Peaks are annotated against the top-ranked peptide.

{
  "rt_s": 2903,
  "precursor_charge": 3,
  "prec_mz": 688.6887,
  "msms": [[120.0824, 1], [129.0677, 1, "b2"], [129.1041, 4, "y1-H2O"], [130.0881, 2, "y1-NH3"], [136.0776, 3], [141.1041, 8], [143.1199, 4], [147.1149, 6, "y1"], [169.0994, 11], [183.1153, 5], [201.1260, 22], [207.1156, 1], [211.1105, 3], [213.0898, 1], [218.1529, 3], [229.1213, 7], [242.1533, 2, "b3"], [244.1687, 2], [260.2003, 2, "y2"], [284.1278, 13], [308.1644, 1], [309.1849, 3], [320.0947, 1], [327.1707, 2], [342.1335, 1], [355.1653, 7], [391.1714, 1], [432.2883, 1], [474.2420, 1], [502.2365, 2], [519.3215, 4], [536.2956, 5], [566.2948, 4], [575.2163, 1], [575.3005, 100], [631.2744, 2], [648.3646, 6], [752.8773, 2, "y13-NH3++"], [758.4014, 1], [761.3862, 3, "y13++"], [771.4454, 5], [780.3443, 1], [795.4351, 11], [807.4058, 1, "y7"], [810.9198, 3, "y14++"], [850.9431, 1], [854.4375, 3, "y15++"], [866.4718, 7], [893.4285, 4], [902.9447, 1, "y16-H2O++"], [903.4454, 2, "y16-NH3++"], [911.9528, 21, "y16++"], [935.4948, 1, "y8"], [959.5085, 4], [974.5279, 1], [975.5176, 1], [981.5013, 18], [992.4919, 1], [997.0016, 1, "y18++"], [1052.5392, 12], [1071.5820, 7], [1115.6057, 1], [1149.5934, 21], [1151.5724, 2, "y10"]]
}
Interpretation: AGIN[Deamidated]SVQELTDKSEAEMIK (high)
Theoretical neutral mass: 2063.0093 Da
Precursor mass error: +16.9 ppm
Explained intensity: 15%
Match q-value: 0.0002
Order not shown by the fragments: Q7-L9, T10-D11, S13-M17

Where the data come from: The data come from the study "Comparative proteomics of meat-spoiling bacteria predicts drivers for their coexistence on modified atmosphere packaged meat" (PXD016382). Conditions of this sample: material: bacterial cells; medium: meat simulation medium; time: exponential growth phase. Digestion: trypsin. MS2 spectra: HCD, acquired on Q Exactive HF-X.